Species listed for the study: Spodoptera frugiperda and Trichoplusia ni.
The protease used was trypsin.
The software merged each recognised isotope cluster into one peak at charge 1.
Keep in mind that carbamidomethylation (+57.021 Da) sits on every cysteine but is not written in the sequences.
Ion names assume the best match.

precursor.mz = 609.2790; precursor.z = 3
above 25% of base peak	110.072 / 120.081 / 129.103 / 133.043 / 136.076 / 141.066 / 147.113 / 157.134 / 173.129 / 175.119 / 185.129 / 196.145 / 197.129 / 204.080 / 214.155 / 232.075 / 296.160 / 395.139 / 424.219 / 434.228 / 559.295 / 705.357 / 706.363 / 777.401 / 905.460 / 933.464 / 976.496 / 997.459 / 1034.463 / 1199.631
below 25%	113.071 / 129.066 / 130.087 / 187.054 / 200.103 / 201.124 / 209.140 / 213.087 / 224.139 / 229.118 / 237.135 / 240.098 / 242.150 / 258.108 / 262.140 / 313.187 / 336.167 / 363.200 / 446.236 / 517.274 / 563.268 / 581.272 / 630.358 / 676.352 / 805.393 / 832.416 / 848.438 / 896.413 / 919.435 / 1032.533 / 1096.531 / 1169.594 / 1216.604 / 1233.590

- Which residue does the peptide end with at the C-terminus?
  Arginine, symbol R.

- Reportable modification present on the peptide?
  Yes. Modification list: oxidation on M13.

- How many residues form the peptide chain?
  Its length is 16 residues.

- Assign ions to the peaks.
  110.072 = imm. H | 133.043 = a1 | 136.076 = imm. Y | 175.119 = y1 | 204.080 = a2 | 232.075 = b2 | 336.167 = PTH internal | 363.200 = y3 | 395.139 = b3 | 446.236 = y4-64 | 517.274 = y5-64 | 581.272 = y5 | 630.358 = y6-64 | 676.352 = y6-18 | 832.416 = y8-64 | 896.413 = y8 | 933.464 = y9-64 | 997.459 = y9 | 1032.533 = y10-64 | 1096.531 = y10 | 1169.594 = y11-64 | 1233.590 = y11

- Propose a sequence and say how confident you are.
  CAYPTHVTSDLAM[+15.9949]STR (confidence 99%)